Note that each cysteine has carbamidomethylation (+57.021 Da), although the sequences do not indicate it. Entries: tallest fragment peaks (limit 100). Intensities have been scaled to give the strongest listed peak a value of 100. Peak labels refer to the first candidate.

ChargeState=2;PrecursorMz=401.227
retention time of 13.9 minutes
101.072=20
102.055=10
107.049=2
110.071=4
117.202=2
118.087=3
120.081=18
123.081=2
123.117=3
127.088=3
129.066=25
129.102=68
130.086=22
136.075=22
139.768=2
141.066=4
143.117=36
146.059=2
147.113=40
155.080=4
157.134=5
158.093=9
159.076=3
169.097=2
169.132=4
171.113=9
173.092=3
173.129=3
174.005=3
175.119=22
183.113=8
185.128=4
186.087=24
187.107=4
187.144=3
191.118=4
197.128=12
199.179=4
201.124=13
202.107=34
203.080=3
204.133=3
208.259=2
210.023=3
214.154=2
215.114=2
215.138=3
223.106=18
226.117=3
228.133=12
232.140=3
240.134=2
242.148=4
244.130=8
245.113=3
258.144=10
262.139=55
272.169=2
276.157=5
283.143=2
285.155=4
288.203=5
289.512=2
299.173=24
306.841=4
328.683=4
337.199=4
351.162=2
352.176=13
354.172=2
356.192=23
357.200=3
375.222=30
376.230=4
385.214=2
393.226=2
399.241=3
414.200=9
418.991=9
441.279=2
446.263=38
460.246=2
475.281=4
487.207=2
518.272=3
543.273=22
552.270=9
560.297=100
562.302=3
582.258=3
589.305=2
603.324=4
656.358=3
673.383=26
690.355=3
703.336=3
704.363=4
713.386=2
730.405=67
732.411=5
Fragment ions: [(101.07, "a(2)"), (129.07, "b(2)"), (129.10, "y(1)-H2O"), (130.09, "y(1)-NH3"), (143.12, "GI-CO internal"), (147.11, "y(1)"), (157.13, "AI-CO internal"), (158.09, "NA-CO internal"), (171.11, "GI internal"), (185.13, "AI internal"), (186.09, "NA internal"), (214.15, "a(3)"), (228.13, "IN internal"), (242.15, "b(3)"), (244.13, "y(2)-H2O"), (245.11, "y(2)-NH3"), (262.14, "y(2)"), (285.16, "GIN internal"), (299.17, "INA internal"), (328.68, "y(6)-NH3(2+)"), (337.20, "y(6)(2+)"), (356.19, "b(4)"), (357.20, "y(7)-NH3(2+)"), (375.22, "y(3)"), (414.20, "NAID internal"), (446.26, "y(4)"), (543.27, "y(5)-NH3"), (560.30, "y(5)"), (656.36, "y(6)-NH3"), (673.38, "y(6)"), (713.39, "y(7)-NH3"), (730.41, "y(7)")]
Proposed sequence: AGINAIDK
Certainty: 99%
Also possible: none close
Modifications: none
Formula: C34H60N10O12
Calculated monoisotopic mass: 800.4392 Da
Explained intensity: 66%
Cleavages seen: 7 of 7
Organism: Bacillus subtilis
Precursor neutral mass: 800.439 Da
Order taken from the database: none

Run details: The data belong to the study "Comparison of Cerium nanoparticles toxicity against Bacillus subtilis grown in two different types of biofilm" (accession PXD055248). The origin of the sample is Bacillus subtilis. Conditions of this sample: strain: NCIB3610. The proteins had been digested by trypsin. Source instrument: Q Exactive.